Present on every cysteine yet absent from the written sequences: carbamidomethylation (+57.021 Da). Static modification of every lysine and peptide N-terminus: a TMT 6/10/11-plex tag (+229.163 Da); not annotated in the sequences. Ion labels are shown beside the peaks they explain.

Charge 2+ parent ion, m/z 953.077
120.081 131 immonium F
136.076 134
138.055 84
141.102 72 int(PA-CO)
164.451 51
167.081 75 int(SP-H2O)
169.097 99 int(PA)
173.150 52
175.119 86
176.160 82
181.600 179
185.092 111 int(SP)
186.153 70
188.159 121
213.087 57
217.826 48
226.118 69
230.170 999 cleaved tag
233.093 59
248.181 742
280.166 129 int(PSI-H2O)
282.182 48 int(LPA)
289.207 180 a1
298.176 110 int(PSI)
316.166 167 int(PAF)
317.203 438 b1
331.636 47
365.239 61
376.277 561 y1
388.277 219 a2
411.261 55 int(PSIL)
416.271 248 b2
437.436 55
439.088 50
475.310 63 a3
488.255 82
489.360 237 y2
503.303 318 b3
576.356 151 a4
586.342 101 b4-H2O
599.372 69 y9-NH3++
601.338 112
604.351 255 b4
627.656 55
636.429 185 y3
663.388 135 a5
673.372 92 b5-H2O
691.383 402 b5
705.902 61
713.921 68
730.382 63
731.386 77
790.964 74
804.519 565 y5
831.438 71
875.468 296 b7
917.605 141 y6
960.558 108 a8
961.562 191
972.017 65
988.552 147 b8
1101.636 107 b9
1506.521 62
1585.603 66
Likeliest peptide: SVSTSPSILPAFLK
How sure: 0.99
Mods: only the fixed ones
Explained intensity: 69%
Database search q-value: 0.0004
Protein: GPRIN family member 3 (Gprin3, A0ABK0LZG4)
Taxon: Rattus norvegicus

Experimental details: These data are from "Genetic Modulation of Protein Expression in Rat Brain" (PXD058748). The sample is from Rattus norvegicus. Digestion was done with trypsin. MS instrument: Orbitrap Fusion | fragmentation: HCD.